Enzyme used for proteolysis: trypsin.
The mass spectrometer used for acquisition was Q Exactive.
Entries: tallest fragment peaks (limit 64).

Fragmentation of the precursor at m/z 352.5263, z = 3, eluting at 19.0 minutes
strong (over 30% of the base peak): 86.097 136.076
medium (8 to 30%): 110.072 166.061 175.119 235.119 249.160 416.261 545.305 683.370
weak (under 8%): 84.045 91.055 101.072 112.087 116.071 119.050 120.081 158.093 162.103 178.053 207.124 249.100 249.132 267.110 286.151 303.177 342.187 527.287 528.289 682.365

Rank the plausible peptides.
YIPHELQR
Confidence: confident

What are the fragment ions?
175.119: y1 | 303.177: y2 | 416.261: y3 | 545.305: y4 | 682.365: y5 | 158.093: y1-NH3 | 286.151: y2-NH3 | 249.160: a2 | 528.289: prec²⁺ | 207.124: int PH-CO | 235.119: int PH | 249.100: int HE-H2O | 267.110: int HE | 84.045: imm. E-H2O | 86.097: imm. L/I | 101.072: imm. Q | 110.072: imm. H | 112.087: imm. R-NH3 | 136.076: imm. Y

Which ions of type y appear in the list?
y1, y2, y3, y4 and y5.

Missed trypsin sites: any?
It has none.